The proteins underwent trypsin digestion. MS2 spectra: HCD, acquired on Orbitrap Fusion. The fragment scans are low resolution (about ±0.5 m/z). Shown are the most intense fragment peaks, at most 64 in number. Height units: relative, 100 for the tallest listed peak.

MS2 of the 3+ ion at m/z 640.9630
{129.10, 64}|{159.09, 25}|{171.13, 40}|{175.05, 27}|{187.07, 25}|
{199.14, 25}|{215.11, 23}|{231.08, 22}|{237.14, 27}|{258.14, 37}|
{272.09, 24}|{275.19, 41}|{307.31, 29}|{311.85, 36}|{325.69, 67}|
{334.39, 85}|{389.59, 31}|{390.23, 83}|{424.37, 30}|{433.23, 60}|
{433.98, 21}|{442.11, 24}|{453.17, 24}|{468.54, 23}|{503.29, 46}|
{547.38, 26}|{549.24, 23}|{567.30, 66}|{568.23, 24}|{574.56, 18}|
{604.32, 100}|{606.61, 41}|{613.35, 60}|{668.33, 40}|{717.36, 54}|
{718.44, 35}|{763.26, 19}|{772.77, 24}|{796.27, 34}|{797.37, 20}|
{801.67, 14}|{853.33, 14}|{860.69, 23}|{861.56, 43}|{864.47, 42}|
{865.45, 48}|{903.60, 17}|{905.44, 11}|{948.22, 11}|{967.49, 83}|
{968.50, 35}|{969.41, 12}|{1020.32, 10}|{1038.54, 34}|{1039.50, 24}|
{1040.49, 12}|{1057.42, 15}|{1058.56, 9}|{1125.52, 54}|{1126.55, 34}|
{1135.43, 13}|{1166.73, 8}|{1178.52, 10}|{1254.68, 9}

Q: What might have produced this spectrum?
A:
- HVDTNTQSACFDVIDQK - firm

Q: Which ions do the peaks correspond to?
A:
129.10  y1-18
237.14  b2
275.19  y2
390.23  y3
442.11  b8^2
453.17  b4
503.29  y4
549.24  b5-18
567.30  b5
568.23  b5 iso1
668.33  b6
717.36  y6
796.27  b7
797.37  b7 iso1
864.47  y7
967.49  y8
968.50  y8 iso1
1038.54  y9
1039.50  y9 iso1
1057.42  b10
1058.56  b10 iso1
1125.52  y10
1126.55  y10 iso1

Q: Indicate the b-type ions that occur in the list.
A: b2, b4, b5, b6, b7, b8 and b10.